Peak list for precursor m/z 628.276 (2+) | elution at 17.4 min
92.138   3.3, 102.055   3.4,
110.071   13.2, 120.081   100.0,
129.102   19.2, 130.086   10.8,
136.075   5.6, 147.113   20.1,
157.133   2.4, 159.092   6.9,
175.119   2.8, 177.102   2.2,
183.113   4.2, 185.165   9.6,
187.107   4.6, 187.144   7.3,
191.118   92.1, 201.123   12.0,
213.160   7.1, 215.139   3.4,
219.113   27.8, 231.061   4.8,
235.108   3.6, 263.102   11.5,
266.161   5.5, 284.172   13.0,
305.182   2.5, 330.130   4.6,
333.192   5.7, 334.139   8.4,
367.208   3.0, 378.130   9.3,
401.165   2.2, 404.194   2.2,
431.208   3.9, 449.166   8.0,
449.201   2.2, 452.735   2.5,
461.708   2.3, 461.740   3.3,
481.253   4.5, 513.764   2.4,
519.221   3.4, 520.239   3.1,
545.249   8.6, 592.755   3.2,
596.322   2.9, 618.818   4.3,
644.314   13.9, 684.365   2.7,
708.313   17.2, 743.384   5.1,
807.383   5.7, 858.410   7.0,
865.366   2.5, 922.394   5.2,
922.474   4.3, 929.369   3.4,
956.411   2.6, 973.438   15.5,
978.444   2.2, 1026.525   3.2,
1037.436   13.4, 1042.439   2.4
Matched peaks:
| m/z | ion |
|---|---|
| 147.113 | y1 +K |
| 284.172 | y2 +H |
| 431.208 | y3 +M(ox) |
| 545.249 | y4 +N |
| 708.313 | y5 +Y |
| 807.383 | y6 +V |
| 404.194 | y6^2 |
| 461.708 | y7^2 +D |
| 1037.436 | y8 +D |
| 519.221 | y8^2 |
| 592.755 | y9^2 +F |
| 219.113 | b2 +AF |
| 334.139 | b3 +D |
| 449.166 | b4 +D |
| 129.102 | y1-H2O |
| 130.086 | y1-NH3 |
| 266.161 | y2-H2O |
| 367.208 | y3-CH4SO |
| 481.253 | y4-CH4SO |
| 644.314 | y5-CH4SO |
| 743.384 | y6-CH4SO |
| 858.410 | y7-CH4SO |
| 973.438 | y8-CH4SO |
| 191.118 | a2 |
| 231.061 | internal-DD |
| 235.108 | internal-FD-CO |
| 263.102 | internal-FD |
| 330.130 | internal-DDV |
| 378.130 | internal-FDD |
| 110.071 | immonium H |
| 120.081 | immonium F |
| 136.075 | immonium Y |
Potential peptides:
#1 AFDDVYNM(ox)HK	confident
Modifications: oxidation on M8
Explained intensity: 78%
Cleavages seen: 9 of 9
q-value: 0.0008
From protein: Glutamate dehydrogenase (gluD, F4LUC0)
Residues: 384-393
Organism: Tepidanaerobacter acetatoxydans
Peptide ends: one end was not made by the enzyme

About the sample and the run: Sample details: organism: SEM1b microbial consortium (Ruminiclostridium thermocellum, Coprothermobacter proteolyticus, Methanothermobacter thermautotrophicus and others); material: cells from culture; medium: spruce cellulose medium; time: 23 h. Proteins were digested with trypsin. The spectra come from Q Exactive, and fragmentation was by HCD.